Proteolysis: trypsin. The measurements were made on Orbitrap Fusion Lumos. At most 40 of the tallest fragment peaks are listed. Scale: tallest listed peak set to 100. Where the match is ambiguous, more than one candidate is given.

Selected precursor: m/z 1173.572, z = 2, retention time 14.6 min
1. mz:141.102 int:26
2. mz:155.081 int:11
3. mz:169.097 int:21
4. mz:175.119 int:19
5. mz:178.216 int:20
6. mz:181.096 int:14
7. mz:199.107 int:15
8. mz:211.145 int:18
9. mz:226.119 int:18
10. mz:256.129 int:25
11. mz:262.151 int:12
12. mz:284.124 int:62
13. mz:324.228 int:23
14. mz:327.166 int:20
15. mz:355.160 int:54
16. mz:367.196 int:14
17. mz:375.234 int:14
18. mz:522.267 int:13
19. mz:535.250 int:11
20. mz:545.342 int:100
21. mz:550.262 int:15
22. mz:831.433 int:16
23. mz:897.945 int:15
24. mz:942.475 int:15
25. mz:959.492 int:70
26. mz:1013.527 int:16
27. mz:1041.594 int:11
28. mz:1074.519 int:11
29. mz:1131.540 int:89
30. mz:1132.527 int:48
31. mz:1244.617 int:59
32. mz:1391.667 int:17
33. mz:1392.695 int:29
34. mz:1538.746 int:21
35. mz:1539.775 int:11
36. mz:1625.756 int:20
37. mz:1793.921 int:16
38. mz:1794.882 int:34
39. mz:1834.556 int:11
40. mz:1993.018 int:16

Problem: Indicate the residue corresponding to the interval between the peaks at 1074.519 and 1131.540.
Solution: Observed 57.021, residue mass 57.021, matched to glycine (G).

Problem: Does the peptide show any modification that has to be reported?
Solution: Modifications to report: none.

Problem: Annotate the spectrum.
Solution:
m/z 141.102: a(2)
m/z 155.081: int. PG
m/z 169.097: b(2)
m/z 175.119: y(1)
m/z 181.096: int. PT-H2O
m/z 199.107: int. PT
m/z 226.119: b(3)
m/z 256.129: int. PAS
m/z 262.151: y(2)
m/z 284.124: int. PGE
m/z 327.166: a(4)
m/z 355.160: b(4)
m/z 367.196: int. PTPA
m/z 375.234: y(3)
m/z 535.250: b(6)-H2O
m/z 545.342: y(5)
m/z 550.262: int. PASFF
m/z 831.433: y(8)
m/z 942.475: y(9)-NH3
m/z 959.492: y(9)
m/z 1074.519: y(10)
m/z 1131.540: y(11)
m/z 1244.617: y(12)
m/z 1538.746: y(14)

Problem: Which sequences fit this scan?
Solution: APGEPTPASFFIGDQNGDAVLSR (99%)